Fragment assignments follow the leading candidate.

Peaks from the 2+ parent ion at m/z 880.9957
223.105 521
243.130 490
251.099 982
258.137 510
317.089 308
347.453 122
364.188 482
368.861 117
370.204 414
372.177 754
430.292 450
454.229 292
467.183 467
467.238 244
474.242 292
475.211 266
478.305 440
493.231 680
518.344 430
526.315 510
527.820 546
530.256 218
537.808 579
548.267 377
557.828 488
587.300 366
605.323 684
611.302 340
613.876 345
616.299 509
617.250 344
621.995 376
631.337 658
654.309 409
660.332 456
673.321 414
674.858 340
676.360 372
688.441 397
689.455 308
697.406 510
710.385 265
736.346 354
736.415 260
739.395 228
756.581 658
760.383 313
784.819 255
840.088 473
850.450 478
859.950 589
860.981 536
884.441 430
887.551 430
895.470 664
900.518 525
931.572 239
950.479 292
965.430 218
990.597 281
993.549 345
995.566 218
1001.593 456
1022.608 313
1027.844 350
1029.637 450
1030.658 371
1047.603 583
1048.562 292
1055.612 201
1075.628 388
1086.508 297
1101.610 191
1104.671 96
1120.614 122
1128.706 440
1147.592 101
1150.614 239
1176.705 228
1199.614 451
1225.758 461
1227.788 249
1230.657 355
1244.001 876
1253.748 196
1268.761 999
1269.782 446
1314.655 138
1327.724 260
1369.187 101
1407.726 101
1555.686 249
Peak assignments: nothing assigned
Top candidate: none found
Neutral mass: 1759.977 Da

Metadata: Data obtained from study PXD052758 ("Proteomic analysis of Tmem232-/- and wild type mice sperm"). The specimen is from Mus musculus. The sample: material: sperm from caudal epididymis; time: 8 weeks old; multiplexed genotypes: Tmem232 knockout and wild type. The peptides come from proteins digested with trypsin. Data were collected on timsTOF Pro. Fragments with a clear isotope pattern were recalculated as singly charged ions.